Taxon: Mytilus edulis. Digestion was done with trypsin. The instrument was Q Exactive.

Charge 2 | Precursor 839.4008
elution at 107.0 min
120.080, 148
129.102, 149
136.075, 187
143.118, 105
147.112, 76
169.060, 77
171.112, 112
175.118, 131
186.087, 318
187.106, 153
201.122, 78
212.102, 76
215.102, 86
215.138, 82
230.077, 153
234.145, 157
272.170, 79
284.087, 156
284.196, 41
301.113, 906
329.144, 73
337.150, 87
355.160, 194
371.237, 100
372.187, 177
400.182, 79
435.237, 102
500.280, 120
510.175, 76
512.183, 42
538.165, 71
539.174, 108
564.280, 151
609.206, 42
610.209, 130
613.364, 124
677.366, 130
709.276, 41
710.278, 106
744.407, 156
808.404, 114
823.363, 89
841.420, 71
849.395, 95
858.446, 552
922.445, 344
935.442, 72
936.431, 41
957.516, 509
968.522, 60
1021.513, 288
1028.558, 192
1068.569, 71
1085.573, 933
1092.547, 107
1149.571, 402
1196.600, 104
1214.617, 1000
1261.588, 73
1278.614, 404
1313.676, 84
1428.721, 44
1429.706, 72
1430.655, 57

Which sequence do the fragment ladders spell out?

Precursor (2+) at m/z 839.4008: neutral mass 1676.787 Da.

y-ion series, C-terminus onward, starting at 19.018 (water plus a proton):
y1 175.118: +156.100 = R
y3 435.237: +260.119 = a gap that could be L/I + M(+15.99), or P + Y
y4 564.280: +129.043 = E
y5 677.366: +113.086 = L/I
y6 808.404: +131.038 = M
y7 922.445: +114.041 = N
y8 1021.513: +99.068 = V
y9 1092.547: +71.034 = A
y10 1149.571: +57.024 = G
y11 1278.614: +129.043 = E
Last y -> MH+ (whole peptide): 399.18 = a gap of unknown composition

b ions, from the N-terminus, starting at a proton (1.007):
b2 186.087: +185.080 = a gap that could be A + N, or G + Q
b3 301.113: +115.026 = D
b4 400.182: +99.069 = V

From these steps alone: [185.080 Da]DVEGAVNMLE[260.119 Da]R. Each L may be isoleucine.

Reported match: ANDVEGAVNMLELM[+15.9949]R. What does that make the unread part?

185.080 Da is AN, whose residues add up to 185.080.
260.119 Da is LM[+15.9949], whose residues add up to 260.119.
The peptide's calculated mass is 1676.786 Da.

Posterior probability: 99%
Explained peaks: 169.060 b(2)-17 | 175.118 y(1) | 186.087 b(2) | 284.087 b(3)-17 | 301.113 b(3) | 329.144 internal NDV | 371.237 y(3)-64 | 372.187 a(4) | 400.182 b(4) | 435.237 y(3) | 500.280 y(4)-64 | 564.280 y(4) | 613.364 y(5)-64 | 677.366 y(5) | 744.407 y(6)-64 | 808.404 y(6) | 858.446 y(7)-64 | 922.445 y(7) | 957.516 y(8)-64 | 1021.513 y(8) | 1028.558 y(9)-64 | 1085.573 y(10)-64 | 1092.547 y(9) | 1149.571 y(10) | 1214.617 y(11)-64 | 1261.588 y(11)-17 | 1278.614 y(11) | 1313.676 y(12)-64